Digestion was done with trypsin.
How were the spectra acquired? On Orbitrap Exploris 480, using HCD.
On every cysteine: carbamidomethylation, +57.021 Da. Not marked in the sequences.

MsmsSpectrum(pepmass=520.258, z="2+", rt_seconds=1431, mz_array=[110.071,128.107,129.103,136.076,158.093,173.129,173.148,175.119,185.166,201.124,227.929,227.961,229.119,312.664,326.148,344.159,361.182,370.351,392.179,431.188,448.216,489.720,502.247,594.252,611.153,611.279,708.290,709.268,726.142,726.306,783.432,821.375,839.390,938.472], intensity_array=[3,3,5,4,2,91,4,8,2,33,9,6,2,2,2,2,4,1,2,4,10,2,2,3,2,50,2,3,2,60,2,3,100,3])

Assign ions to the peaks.
136.076 (imm. Y); 158.093 (y1-NH3); 173.129 (a2); 175.119 (y1); 201.124 (b2); 229.119 (int(ID)); 344.159 (y3-NH3); 361.182 (y3); 431.188 (y4-NH3); 448.216 (y4); 594.252 (y5-NH3); 611.279 (y5); 708.290 (y6-H2O); 726.306 (y6); 821.375 (y7-H2O); 839.390 (y7)

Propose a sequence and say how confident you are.
TVIDYSGER
Match confidence: very high
Not ruled out: -

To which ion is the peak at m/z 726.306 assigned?
Peak m/z 726.306 -> y6: the last 6 residues (DYSGER), charge 1+.